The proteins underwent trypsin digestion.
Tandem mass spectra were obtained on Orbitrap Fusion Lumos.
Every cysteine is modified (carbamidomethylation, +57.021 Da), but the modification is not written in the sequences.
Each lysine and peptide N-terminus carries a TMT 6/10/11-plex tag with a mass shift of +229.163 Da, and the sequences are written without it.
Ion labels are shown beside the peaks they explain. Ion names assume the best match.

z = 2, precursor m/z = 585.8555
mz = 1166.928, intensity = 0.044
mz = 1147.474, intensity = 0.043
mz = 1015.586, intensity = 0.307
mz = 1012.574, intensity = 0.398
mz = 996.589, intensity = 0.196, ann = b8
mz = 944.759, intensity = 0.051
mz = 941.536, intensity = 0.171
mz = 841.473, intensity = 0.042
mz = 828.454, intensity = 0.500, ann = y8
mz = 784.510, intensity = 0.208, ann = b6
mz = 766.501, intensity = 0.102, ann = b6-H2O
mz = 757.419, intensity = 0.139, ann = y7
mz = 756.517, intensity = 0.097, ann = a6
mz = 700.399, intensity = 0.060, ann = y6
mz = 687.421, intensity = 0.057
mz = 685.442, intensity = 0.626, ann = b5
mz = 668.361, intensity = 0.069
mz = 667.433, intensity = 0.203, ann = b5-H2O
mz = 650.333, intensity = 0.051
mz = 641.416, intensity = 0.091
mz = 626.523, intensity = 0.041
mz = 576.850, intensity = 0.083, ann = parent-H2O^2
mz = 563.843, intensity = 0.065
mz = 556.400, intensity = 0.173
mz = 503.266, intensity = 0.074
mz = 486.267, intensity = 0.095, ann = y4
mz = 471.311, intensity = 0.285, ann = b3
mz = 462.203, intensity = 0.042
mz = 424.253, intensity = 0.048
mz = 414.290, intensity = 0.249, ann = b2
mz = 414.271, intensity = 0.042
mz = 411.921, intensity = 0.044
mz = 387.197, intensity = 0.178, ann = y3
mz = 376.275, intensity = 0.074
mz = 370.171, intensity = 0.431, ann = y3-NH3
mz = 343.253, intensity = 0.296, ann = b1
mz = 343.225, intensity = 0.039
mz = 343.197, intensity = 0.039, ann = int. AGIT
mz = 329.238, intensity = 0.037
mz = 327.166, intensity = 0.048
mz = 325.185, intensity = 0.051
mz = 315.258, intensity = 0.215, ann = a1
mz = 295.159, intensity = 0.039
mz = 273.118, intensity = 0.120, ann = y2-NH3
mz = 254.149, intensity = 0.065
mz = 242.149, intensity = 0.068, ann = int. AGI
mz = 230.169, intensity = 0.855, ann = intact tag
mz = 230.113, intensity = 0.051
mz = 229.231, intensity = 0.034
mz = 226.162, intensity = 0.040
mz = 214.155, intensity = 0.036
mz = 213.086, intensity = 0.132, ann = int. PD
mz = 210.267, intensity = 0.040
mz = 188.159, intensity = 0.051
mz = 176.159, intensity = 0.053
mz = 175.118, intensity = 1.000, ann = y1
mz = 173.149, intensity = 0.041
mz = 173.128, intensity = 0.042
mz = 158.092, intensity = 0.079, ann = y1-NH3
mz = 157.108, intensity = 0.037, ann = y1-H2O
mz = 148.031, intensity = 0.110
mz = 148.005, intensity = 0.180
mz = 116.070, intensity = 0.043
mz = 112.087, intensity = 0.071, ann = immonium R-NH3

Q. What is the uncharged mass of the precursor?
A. It is 1169.696 Da, since (m/z − 1.00728) × 2 gives that value.

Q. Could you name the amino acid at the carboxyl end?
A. Arginine, symbol R.

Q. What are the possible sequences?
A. LAGITVPDR, high

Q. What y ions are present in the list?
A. y1, y3, y4, y6, y7 and y8.